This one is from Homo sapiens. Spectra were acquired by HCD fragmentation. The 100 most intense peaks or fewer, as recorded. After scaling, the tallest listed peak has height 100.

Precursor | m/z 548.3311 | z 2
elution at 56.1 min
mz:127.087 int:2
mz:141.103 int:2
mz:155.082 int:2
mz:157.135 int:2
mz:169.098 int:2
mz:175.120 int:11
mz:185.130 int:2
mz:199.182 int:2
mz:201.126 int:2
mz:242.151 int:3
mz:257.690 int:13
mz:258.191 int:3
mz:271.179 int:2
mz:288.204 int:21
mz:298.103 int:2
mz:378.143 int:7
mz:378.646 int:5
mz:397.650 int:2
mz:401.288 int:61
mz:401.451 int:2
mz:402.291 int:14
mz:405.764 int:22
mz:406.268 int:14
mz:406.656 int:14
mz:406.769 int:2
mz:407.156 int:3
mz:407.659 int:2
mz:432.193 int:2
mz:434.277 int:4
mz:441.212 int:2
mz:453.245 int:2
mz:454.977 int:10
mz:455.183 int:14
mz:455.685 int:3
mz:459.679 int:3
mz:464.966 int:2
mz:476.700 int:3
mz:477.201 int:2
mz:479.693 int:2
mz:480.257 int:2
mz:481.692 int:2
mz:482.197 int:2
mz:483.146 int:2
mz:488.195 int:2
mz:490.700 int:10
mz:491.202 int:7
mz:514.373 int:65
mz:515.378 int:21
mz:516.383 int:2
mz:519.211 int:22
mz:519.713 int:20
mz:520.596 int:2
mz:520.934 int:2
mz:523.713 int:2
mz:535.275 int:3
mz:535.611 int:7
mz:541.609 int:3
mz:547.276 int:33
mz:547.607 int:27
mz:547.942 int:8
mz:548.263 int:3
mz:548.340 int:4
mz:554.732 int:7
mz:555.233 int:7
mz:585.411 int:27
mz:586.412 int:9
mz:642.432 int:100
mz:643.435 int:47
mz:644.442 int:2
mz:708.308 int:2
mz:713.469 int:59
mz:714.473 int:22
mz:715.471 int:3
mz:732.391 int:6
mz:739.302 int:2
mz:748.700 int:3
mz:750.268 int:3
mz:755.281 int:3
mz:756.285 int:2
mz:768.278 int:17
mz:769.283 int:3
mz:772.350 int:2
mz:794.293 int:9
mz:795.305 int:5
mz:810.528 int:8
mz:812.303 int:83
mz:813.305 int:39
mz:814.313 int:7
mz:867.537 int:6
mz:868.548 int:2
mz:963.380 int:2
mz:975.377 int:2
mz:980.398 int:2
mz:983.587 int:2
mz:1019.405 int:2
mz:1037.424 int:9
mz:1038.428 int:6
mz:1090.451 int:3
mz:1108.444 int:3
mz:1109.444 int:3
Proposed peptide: LDGPAGALLLR
Confidence: 99%
Formula: C49H86N14O14; Monoisotopic mass: 1094.6448 Da; Mass error: +2.6 ppm; Backbone bonds with an ion: 9 of 10; Neutral mass: 1094.648 Da; Order not shown by the fragments: L1-D2
Assignments:
- 175.120: y1
- 288.204: y2
- 401.288: y3
- 514.373: y4
- 585.411: y5
- 642.432: y6
- 713.469: y7
- 810.528: y8
- 405.764: y8++
- 867.537: y9
- 434.277: y9++
- 271.179: y2-NH3
- 201.126: a2
- 127.087: internal GP-CO
- 141.103: internal PA-CO
- 155.082: internal GP
- 157.135: internal AL-CO
- 169.098: internal PA
- 185.130: internal AL
- 242.151: internal GAL
- 402.291: y3 iso1
- 406.268: y8++ iso1
- 406.769: y8++ iso2
- 515.378: y4 iso1
- 516.383: y4 iso2
- 586.412: y5 iso1
- 643.435: y6 iso1
- 644.442: y6 iso2
- 714.473: y7 iso1
- 715.471: y7 iso2
- 868.548: y9 iso1